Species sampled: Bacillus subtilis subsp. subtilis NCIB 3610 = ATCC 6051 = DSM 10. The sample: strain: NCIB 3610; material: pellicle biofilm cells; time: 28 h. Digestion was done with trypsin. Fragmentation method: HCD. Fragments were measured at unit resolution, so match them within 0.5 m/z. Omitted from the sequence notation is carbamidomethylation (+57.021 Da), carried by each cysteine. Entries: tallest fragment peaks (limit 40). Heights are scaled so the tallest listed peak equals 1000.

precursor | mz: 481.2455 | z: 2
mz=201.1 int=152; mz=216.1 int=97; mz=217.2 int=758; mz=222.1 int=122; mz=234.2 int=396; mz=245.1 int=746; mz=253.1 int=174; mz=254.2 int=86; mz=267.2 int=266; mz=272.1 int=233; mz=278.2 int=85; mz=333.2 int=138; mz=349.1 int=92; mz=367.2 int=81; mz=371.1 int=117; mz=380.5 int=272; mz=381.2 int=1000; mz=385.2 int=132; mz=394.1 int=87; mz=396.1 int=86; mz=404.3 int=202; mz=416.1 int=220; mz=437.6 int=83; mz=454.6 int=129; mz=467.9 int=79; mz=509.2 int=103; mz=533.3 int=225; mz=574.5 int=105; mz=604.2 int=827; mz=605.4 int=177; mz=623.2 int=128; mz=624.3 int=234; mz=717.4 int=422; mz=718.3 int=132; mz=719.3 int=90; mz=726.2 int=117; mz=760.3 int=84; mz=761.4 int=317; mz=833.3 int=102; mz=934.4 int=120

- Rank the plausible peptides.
  DEIAEAVSK (prob. 0.99)

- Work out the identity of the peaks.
  - 604.2: y6+
- 217.2: a2+
- 245.1: b2+
- 717.4: y7+
- 234.2: y2+
- 267.2: y5++
- 533.3: y5+
- 404.3: y4+
- 605.4: y6+ isotope
- 333.2: y3+
- 718.3: y7+ isotope
- 216.1: y2-H2O+

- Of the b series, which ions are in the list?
  b2.

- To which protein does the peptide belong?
  Acetylornithine aminotransferase (argD, P36839), residues 364 to 372.

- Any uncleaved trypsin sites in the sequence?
  Missed cleavages: none.